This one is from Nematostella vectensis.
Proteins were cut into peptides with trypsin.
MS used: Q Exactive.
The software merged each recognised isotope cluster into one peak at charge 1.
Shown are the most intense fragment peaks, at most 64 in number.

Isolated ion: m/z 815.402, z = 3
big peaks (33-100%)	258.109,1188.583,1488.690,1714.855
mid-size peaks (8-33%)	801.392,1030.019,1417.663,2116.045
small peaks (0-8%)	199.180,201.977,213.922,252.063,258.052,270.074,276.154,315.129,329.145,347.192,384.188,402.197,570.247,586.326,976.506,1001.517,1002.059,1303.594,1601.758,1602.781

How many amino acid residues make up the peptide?
It contains 25 residues.

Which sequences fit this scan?
1. AADAGGSTVIIANDPDSDRTAVAEK [0.99]

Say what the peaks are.
276.154 -> y2, 347.192 -> y3, 976.506 -> y9, 1188.583 -> y11, 1417.663 -> y13, 1488.690 -> y14, 1601.758 -> y15, 801.392 -> y15++, 1714.855 -> y16, 1001.517 -> y19++, 1030.019 -> y20++, 2116.045 -> y21, 258.109 -> b3, 329.145 -> b4, 315.129 -> internal ADAG

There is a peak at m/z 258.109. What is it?
The ion b3 accounts for m/z 258.109: the first 3 residues (AAD), charge 1+.

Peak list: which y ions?
y2, y3, y9, y11, y13, y14, y15, y16, y19, y20 and y21.

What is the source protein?
Phosphoglucomutase-2 (NEMVEDRAFT_v1g163252, A7RVP4), residues 305 to 329.